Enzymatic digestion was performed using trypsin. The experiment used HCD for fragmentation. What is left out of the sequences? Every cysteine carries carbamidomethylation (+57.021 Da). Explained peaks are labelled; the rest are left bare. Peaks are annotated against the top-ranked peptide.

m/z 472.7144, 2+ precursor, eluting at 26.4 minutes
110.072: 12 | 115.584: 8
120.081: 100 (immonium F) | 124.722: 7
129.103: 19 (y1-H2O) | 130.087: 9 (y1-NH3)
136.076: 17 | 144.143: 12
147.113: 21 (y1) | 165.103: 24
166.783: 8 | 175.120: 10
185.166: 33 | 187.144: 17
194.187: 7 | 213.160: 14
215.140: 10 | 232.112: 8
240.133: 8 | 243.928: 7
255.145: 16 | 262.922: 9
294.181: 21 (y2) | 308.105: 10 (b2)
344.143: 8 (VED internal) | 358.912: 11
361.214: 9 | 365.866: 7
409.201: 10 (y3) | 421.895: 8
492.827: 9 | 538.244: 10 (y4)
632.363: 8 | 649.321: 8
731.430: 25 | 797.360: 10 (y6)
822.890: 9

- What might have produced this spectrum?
  FCVEDFK
ID confidence: 0.99

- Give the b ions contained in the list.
  b2.

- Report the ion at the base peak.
  Identity of m/z 120.081: immonium F - the immonium ion of phenylalanine.

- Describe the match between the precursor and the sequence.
  The m/z calculates to 472.7128, so the error is +3.5 ppm.

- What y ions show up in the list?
  y1, y2, y3, y4 and y6.